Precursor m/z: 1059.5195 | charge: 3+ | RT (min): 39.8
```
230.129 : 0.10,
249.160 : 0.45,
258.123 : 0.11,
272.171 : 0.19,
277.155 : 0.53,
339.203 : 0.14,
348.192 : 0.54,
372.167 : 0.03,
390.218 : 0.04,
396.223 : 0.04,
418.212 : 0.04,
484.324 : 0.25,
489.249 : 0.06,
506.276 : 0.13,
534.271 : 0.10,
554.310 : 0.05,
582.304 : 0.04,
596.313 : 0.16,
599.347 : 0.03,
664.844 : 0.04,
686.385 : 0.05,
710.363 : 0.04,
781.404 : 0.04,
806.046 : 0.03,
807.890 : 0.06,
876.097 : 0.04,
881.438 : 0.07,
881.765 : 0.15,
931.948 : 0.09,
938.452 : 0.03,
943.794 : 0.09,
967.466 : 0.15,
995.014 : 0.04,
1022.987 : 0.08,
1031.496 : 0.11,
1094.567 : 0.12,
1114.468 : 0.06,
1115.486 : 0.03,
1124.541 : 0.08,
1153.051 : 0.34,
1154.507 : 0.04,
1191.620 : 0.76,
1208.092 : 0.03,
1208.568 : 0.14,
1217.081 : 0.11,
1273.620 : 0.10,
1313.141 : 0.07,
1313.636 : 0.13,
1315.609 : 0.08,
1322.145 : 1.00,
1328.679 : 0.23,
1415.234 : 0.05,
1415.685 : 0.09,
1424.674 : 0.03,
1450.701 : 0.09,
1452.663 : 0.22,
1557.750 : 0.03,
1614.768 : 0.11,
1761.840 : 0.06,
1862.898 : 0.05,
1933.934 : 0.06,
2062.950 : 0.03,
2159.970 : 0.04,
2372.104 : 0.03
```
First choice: unassigned
Precursor neutral mass: 3175.537 Da

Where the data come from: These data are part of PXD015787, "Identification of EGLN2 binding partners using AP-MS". Sample organism: Homo sapiens. The study seeks substrates of the prolyl hydroxylase EglN2 in triple negative breast cancer by trapping enzyme-substrate complexes with DMOG (plus hypoxia) treatment. GST-control or GST-EglN2 pull-downs from HIF-1α-depleted breast cancer cells, under normoxia or hypoxia + DMOG, were analysed by LC-MS/MS to find binding partners. Sample conditions: material: cell lysate GST pull-down; extract: GST affinity purification, tryptic peptides. Digestion enzyme: trypsin. How were the spectra acquired? On Q Exactive, using HCD.